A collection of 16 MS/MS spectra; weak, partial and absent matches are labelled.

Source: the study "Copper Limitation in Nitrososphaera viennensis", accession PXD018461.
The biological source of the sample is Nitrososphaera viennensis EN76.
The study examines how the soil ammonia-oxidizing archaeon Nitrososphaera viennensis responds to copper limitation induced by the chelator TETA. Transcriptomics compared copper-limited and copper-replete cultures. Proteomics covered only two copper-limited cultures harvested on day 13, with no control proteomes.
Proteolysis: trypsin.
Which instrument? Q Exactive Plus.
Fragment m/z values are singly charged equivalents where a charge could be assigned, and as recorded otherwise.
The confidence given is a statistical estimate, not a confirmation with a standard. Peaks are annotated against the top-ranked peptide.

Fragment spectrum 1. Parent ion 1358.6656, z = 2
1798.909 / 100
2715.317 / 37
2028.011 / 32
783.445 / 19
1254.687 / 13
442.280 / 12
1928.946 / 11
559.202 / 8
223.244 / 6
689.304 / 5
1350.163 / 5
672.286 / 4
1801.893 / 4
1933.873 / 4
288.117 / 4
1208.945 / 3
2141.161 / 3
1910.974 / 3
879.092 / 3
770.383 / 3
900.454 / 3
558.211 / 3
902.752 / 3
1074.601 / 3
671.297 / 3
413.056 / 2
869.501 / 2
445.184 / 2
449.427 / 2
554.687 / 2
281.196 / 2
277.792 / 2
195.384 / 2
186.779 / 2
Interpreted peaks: 442.280 (y_4); 783.445 (y_7 +NLN); 1254.687 (y_11); 1798.909 (y_16); 445.184 (b_4); 689.304 (b_6 +MI); 558.211 (b_5-H2O); 559.202 (b_5-NH3); 671.297 (b_6-H2O); 672.286 (b_6-NH3); 2715.317 (parent)
Proposed peptides:
* NGSWMIVEPFANDKVEDNLNPLGR via the M+1 peak (prob. 0.75)
* NGSWMIVEPFAN(+0.98)DKVEDNLNPLGR (prob. 0.15)
The 1 Da shift has two readings: isotope or deamidation.
Measured neutral mass: 2715.317 Da (M+1 peak)

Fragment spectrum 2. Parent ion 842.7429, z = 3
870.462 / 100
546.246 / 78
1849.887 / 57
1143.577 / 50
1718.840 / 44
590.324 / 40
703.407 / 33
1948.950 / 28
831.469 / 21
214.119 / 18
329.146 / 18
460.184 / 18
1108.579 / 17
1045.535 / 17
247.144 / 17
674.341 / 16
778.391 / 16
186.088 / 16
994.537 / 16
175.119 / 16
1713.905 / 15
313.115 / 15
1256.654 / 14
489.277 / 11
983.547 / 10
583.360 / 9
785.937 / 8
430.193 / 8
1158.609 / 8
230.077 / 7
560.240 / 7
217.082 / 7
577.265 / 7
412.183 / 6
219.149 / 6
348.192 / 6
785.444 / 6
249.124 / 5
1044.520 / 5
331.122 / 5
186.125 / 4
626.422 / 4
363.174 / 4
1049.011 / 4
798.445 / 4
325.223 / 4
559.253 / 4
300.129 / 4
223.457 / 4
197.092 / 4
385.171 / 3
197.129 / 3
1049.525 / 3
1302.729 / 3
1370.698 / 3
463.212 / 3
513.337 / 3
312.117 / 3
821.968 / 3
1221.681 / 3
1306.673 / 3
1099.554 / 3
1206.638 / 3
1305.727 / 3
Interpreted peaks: 175.119 (y_1 +R); 546.246 (y_4 +PNC(+57.02)); 674.341 (y_5 +K); 870.462 (y_7 +PV); 983.547 (y_8 +L); 1143.577 (y_9 +C(+57.02)); 1256.654 (y_10 +I); 1370.698 (y_11 +N); 778.391 (y_13 2+ +GQ); 1718.840 (y_14 +Y); 1849.887 (y_15 +M); 1948.950 (y_16 +V); 214.119 (b_2 +VN); 329.146 (b_3 +D); 430.193 (b_4 +T); 577.265 (b_5 +F); 197.092 (b_2-NH3); 312.117 (b_3-NH3); 412.183 (b_4-H2O); 559.253 (b_5-H2O); 560.240 (b_5-NH3); 186.125 (a_2); 186.088 (internal-GQ); 197.129 (internal-PV); 217.082 (internal-DT); 219.149 (internal-FV-CO); 230.077 (internal-ND); 247.144 (internal-FV); 249.124 (internal-TF); 300.129 (internal-GQN); 313.115 (internal-NDT-H2O); 325.223 (internal-PVK); 331.122 (internal-NDT); 348.192 (internal-TFV)
Proposed peptides:
* VNDTFVMYGQNIC(+57.02)LPVKPNC(+57.02)R via the M+1 peak (prob. 0.99)
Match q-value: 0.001 | Measured neutral mass: 2525.207 Da (M+1 peak) | Order not fixed by the main ion series: V1-N2, G9-Q10, P15-V16, P18-C20

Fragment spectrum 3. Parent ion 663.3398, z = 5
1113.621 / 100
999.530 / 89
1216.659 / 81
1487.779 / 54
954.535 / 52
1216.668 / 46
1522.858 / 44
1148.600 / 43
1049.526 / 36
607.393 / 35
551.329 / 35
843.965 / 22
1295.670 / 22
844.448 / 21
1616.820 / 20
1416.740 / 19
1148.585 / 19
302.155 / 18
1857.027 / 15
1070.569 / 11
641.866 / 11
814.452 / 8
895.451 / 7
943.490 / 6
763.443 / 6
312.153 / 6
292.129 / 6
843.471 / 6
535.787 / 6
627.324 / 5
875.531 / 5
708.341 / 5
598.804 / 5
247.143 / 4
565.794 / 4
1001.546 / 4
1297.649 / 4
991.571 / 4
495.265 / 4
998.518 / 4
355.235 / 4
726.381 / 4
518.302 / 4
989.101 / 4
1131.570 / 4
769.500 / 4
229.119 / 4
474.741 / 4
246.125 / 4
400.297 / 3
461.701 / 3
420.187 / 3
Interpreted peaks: 875.531 (y_7); 1216.659 (y_10 +PED); 1416.740 (y_12 +AE); 1487.779 (y_13 +A); 1616.820 (y_14 +E); 1297.649 (y_23 2+); 474.741 (b_9 2+); 1049.526 (b_10 +T); 1148.600 (b_11 +V); 1295.670 (b_12 +F); 565.794 (b_11-H2O 2+)
Proposed peptides:
* VPVLDGHTETVFVETAEAAEPEDVKKEMLK via the M+1 peak (prob. 0.90)
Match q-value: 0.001 | Measured neutral mass: 3311.663 Da (M+1 peak) | Order not fixed by the main ion series: V1-H7, T8-E9, V13-A16, A19-E20, P21-D23, V24-K30

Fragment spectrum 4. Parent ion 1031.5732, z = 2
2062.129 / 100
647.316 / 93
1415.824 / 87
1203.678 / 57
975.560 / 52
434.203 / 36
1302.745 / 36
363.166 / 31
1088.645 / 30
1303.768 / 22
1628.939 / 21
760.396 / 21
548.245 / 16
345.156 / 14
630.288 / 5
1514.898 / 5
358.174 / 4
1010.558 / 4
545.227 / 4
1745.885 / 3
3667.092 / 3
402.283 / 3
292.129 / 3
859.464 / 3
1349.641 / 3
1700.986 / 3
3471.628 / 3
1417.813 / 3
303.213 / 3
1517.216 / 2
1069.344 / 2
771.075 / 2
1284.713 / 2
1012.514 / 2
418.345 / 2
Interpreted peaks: 303.213 (y_2 +KR); 402.283 (y_3 +V); 975.560 (y_8); 1088.645 (y_9 +L); 1203.678 (y_10 +D); 1302.745 (y_11 +V); 1415.824 (y_12 +L); 1514.898 (y_13 +V); 1628.939 (y_14 +N); 292.129 (b_2 +(+43.01)-FT); 363.166 (b_3 +A); 434.203 (b_4 +A); 548.245 (b_5 +N); 647.316 (b_6 +V); 760.396 (b_7 +L); 859.464 (b_8 +V); 345.156 (b_3-H2O); 630.288 (b_6-NH3); 2062.129 (parent); 358.174 (internal-TAAN)
Proposed peptides:
* (+43.01)-FTAANVLVDLPFSEIVKR (prob. 0.90)
Error: +2.9 ppm | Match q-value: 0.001 | Measured neutral mass: 2061.132 Da | Order not fixed by the main ion series: F1-T2, P11-I15, K17-R18

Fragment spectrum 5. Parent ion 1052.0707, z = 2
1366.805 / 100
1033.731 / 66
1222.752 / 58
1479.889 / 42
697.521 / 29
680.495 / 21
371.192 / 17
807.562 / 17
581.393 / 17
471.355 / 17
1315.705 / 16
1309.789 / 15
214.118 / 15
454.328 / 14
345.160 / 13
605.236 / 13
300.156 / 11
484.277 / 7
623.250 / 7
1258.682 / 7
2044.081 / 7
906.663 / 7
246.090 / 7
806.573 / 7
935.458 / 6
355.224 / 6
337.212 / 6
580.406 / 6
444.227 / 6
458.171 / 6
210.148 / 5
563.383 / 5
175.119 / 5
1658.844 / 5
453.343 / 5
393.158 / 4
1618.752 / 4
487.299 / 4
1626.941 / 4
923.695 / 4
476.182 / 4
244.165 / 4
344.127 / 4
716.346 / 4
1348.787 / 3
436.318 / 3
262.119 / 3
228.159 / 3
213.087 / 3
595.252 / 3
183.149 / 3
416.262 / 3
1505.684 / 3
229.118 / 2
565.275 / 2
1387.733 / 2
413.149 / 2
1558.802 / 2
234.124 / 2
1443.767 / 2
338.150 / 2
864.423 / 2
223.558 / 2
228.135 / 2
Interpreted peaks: 175.119 (y_1 +R); 416.262 (y_4 +LAG); 487.299 (y_5 +A); 1222.752 (y_12); 1309.789 (y_13 +S); 1366.805 (y_14 +G); 1479.889 (y_15 +I); 476.182 (b_4); 623.250 (b_5 +F); 1348.787 (y_14-H2O); 213.087 (b_2-H2O); 344.127 (b_3-H2O); 458.171 (b_4-H2O); 605.236 (b_5-H2O); 595.252 (a_5); 393.158 (internal-MNF)
Proposed peptides:
* ETMNFIGSPELVIALALAGR via the M+1 peak (prob. 0.90)
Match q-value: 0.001 | Measured neutral mass: 2102.127 Da (M+1 peak) | Order not fixed by the main ion series: E1-N4, P9-L15, L17-G19

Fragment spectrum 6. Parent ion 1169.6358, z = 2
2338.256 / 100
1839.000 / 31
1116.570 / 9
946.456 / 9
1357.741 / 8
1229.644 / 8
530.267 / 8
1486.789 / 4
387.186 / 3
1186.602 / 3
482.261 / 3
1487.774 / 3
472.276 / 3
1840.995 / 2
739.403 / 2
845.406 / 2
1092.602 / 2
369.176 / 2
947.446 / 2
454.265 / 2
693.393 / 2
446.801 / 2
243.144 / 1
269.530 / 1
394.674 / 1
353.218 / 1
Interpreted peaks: 530.267 (y_5); 845.406 (y_8 +SVE); 946.456 (y_9 +T); 1116.570 (y_10 +K(+42.01)); 1229.644 (y_11 +L); 1357.741 (y_12 +K); 1486.789 (y_13 +E); 1839.000 (y_17); 387.186 (b_4); 739.403 (b_8); 369.176 (b_4-H2O); 482.261 (b_5-H2O); 1092.602 (b_11-NH3); 2338.256 (parent); 353.218 (internal-LPAA); 472.276 (internal-LK(+42.01)TS)
Proposed peptides:
* LGTDLPAALEKLK(+42.01)TSVEGNSPR (prob. 0.40)
* none of these (prob. 0.60)
Measured neutral mass: 2337.257 Da

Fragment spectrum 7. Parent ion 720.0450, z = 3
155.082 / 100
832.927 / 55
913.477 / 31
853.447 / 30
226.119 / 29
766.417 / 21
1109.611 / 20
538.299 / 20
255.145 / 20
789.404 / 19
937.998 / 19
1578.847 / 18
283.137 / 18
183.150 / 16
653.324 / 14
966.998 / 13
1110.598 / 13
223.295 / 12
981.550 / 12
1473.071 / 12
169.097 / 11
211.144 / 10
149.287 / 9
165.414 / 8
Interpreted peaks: 538.299 (y_4); 653.324 (y_5 +D); 853.447 (y_7 +TV); 981.550 (y_8 +K); 1109.611 (y_9 +Q); 789.404 (y_13 2+); 832.927 (y_14 2+ +S); 937.998 (y_16 2+ +PL); 155.082 (b_2 +GP); 226.119 (b_3 +A); 283.137 (b_4 +G); 255.145 (a_4); 169.097 (internal-PA); 183.150 (internal-PL-CO); 211.144 (internal-PL)
Proposed peptides:
* GPAGPLSPEELQKTVDSYLR via the M+1 peak (prob. 0.99)
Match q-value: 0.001 | Measured neutral mass: 2157.113 Da (M+1 peak) | Order not fixed by the main ion series: G1-P2, P5-L6, P8-L11, T14-V15, S17-R20

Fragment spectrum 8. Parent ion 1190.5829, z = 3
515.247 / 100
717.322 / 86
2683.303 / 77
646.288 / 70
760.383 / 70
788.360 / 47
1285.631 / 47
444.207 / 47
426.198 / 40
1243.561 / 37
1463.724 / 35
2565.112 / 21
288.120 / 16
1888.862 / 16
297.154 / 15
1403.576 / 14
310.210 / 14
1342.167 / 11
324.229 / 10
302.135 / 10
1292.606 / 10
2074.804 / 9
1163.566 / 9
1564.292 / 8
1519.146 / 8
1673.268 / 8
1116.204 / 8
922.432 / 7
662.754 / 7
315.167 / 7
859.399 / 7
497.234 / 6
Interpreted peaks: 760.383 (y_7); 1285.631 (y_24 2+); 2683.303 (y_25 +L); 1342.167 (y_25 2+); 315.167 (b_3 +(+43.01)-VAT); 444.207 (b_4 +E); 515.247 (b_5 +A); 646.288 (b_6 +M); 717.322 (b_7 +A); 788.360 (b_8 +A); 297.154 (b_3-H2O); 426.198 (b_4-H2O); 497.234 (b_5-H2O); 302.135 (internal-ATE)
Proposed peptides:
* (+43.01)-VATEAMAAVLGGC(+57.02)QSLHTNSRDEALALPTEQSAK (prob. 0.40)
* none of these (prob. 0.60)
Measured neutral mass: 3568.727 Da

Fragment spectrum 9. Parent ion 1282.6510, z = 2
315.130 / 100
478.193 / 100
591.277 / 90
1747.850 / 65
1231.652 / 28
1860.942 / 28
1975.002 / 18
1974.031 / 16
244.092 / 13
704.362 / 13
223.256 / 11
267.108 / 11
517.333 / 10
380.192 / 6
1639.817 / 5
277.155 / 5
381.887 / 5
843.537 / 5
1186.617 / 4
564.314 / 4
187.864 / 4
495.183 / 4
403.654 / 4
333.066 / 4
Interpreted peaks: 517.333 (y_4); 843.537 (y_7 +NVI); 1231.652 (y_11); 1747.850 (y_15); 1860.942 (y_16 +I); 1974.031 (y_17 +L); 244.092 (b_2 +(+43.01)-AE); 315.130 (b_3 +A); 478.193 (b_4 +Y); 591.277 (b_5 +I); 704.362 (b_6 +L); 277.155 (internal-YI)
Proposed peptides:
* (+43.01)-AEAYILINC(+57.02)ELGSEDNVIKELK (prob. 0.40)
* none of these (prob. 0.60)
Measured neutral mass: 2563.287 Da

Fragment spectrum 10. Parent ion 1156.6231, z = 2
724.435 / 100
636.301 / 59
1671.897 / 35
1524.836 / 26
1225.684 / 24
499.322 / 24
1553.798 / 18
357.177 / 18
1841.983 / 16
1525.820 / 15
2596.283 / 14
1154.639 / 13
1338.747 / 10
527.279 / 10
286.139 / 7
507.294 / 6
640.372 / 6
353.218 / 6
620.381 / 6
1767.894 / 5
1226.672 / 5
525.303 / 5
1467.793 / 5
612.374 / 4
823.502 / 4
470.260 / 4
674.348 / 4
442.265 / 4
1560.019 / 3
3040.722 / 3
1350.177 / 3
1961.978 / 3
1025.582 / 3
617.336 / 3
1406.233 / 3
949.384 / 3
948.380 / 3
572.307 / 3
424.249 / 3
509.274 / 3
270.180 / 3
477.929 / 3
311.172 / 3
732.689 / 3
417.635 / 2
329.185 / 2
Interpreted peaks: 499.322 (y_5); 724.435 (y_7 +PQ); 823.502 (y_8 +V); 1025.582 (y_10 +TT); 1154.639 (y_11 +E); 1225.684 (y_12 +A); 1338.747 (y_13 +I); 1467.793 (y_14 +E); 1524.836 (y_15 +G); 1671.897 (y_16 +F); 1841.983 (y_18 +GL); 286.139 (b_3 +GID); 357.177 (b_4 +A); 470.260 (b_5 +I); 527.279 (b_6 +G); 640.372 (b_7 +L); 509.274 (b_6-H2O); 442.265 (a_5); 612.374 (a_7); 353.218 (internal-PLAA); 507.294 (internal-PQPLA)
Proposed peptides:
* GIDAIGLFGEIAETTVPQPLAAK via the M+1 peak (prob. 0.90)
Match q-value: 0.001 | Measured neutral mass: 2311.232 Da (M+1 peak) | Order not fixed by the main ion series: G1-D3, P17-Q18, P19-K23

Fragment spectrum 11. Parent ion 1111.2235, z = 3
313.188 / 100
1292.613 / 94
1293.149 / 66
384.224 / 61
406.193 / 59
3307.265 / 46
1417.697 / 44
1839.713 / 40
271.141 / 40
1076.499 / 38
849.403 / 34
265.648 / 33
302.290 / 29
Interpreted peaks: 406.193 (y_4); 1292.613 (y_25 2+); 1417.697 (y_27 2+ +SY); 313.188 (b_3 +IAQ); 384.224 (b_4 +A); 271.141 (internal-AQA)
Proposed peptides:
* IAQALSYGAEFVAVEGTYDDANRVASIIGDSK via the M+1 peak (prob. 0.60)
* none of these (prob. 0.40)
Measured neutral mass: 3330.649 Da (M+1 peak)

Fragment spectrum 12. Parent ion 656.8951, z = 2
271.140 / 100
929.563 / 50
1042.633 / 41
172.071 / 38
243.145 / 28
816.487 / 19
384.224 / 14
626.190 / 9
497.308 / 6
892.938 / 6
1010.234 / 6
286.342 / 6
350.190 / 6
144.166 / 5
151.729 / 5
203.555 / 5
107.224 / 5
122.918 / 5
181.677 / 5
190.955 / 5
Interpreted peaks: 816.487 (y_7); 929.563 (y_8 +L); 1042.633 (y_9 +L); 172.071 (b_2 +(+43.01)-GA); 271.140 (b_3 +V); 384.224 (b_4 +L); 497.308 (b_5 +L); 243.145 (a_3)
Proposed peptides:
* (+43.01)-GAVLLAELLKDK (prob. 0.35)
* none of these (prob. 0.65)
Measured neutral mass: 1311.776 Da

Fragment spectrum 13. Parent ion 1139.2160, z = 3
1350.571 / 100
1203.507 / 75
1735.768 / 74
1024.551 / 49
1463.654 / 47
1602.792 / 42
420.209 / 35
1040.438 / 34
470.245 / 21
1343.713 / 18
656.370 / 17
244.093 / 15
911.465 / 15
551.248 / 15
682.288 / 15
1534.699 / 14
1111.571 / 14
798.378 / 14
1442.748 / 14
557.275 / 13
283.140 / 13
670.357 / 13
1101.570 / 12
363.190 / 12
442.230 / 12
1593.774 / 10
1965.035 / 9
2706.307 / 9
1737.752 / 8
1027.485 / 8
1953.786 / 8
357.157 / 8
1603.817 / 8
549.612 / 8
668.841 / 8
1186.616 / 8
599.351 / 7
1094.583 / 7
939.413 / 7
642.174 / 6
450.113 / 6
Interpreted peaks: 363.190 (y_3 +SEK); 420.209 (y_4 +G); 551.248 (y_5 +M); 682.288 (y_6 +M); 1040.438 (y_9 +TQE); 1203.507 (y_10 +Y); 1350.571 (y_11 +F); 1463.654 (y_12 +I); 1534.699 (y_13 +A); 1735.768 (y_16 +GGS); 442.230 (b_4); 798.378 (b_7 +PC(+57.02)V); 911.465 (b_8 +I); 1024.551 (b_9 +I); 1111.571 (b_10 +S); 244.093 (internal-NE); 357.157 (internal-PC(+57.02)V); 470.245 (internal-PC(+57.02)VI); 670.357 (internal-PC(+57.02)VIIS)
Proposed peptides:
* VVNEPC(+57.02)VIISPAGMLVGGSAIFYTQEMMGSEK via the M+1 peak (prob. 0.90)
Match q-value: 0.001 | Measured neutral mass: 3414.626 Da (M+1 peak) | Order not fixed by the main ion series: V1-E4, P5-V7, P11-V16, G17-S19, T24-E26, S30-K32

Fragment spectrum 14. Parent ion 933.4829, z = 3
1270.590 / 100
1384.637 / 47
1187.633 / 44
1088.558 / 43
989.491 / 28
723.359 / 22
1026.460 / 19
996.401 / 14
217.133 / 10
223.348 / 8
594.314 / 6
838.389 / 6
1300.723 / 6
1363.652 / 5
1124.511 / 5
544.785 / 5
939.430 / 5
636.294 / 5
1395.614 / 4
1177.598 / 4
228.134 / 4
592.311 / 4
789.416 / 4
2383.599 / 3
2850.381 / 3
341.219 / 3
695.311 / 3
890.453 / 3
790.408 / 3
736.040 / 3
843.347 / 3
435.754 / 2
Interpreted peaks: 592.311 (y_5); 723.359 (y_6 +M); 838.389 (y_7 +D); 939.430 (y_8 +T); 1026.460 (y_9 +S); 1270.590 (y_11 +PF); 1384.637 (y_12 +N); 989.491 (b_9); 1088.558 (b_10 +V); 544.785 (b_10 2+); 1187.633 (b_11 +V); 594.314 (b_11 2+); 1300.723 (b_12 +I); 228.134 (internal-LN); 341.219 (internal-ILN)
Proposed peptides:
* LGDIKPDSYVVILNPFSTDMGNFVR via the M+1 peak (prob. 0.90)
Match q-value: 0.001 | Measured neutral mass: 2797.427 Da (M+1 peak) | Order not fixed by the main ion series: L1-Y9, P15-F16, G21-R25

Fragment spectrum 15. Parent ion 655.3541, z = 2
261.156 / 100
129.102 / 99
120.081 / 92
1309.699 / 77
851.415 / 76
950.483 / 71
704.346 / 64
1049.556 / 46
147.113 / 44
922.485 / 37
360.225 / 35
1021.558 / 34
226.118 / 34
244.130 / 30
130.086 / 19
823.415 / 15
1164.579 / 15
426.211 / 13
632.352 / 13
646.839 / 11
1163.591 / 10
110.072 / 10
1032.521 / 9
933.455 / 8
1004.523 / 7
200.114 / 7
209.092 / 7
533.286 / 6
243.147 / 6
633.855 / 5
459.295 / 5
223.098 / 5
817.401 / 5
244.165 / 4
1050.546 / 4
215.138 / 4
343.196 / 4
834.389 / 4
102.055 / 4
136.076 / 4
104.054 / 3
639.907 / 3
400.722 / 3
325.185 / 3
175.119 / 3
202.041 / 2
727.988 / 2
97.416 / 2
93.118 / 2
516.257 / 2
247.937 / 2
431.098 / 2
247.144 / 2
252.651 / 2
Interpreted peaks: 147.113 (y_1 +K); 261.156 (y_2 +N); 360.225 (y_3 +V); 459.295 (y_4 +V); 200.114 (b_1 +(+43.01)-R); 533.286 (b_4 +VSF); 704.346 (b_6 +GN); 851.415 (b_7 +F); 426.211 (b_7 2+); 950.483 (b_8 +V); 1049.556 (b_9 +V); 1163.591 (b_10 +N); 129.102 (y_1-H2O); 130.086 (y_1-NH3); 243.147 (y_2-H2O); 244.130 (y_2-NH3); 343.196 (y_3-NH3); 516.257 (b_4-NH3); 834.389 (b_7-NH3); 933.455 (b_8-NH3); 1032.521 (b_9-NH3); 823.415 (a_7); 922.485 (a_8); 1021.558 (a_9); 646.839 (parent-NH3 2+); 1309.699 (parent); 247.144 (internal-FV); 120.081 (immonium F)
Proposed peptides:
* (+43.01)-RVSFGNFVVNK (prob. 0.65)
* none of these (prob. 0.35)
Measured neutral mass: 1308.694 Da

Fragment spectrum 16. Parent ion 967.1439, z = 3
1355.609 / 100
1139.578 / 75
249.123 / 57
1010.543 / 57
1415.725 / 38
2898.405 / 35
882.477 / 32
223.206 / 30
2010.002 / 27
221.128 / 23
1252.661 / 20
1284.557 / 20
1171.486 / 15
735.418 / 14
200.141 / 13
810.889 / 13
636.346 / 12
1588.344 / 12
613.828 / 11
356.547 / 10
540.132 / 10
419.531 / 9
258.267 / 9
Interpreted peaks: 636.346 (y_6); 735.418 (y_7 +V); 882.477 (y_8 +F); 1010.543 (y_9 +Q); 1139.578 (y_10 +E); 1252.661 (y_11 +L); 1415.725 (y_12 +Y); 1171.486 (b_9); 1284.557 (b_10 +I); 1355.609 (b_11 +A); 2898.405 (parent); 200.141 (internal-AK)
Proposed peptides:
* MYRFDQNSEIAKYLEQFVFAAATR via the M+1 peak (prob. 0.90)
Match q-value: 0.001 | Measured neutral mass: 2898.410 Da (M+1 peak) | Order not fixed by the main ion series: M1-E9, F19-R24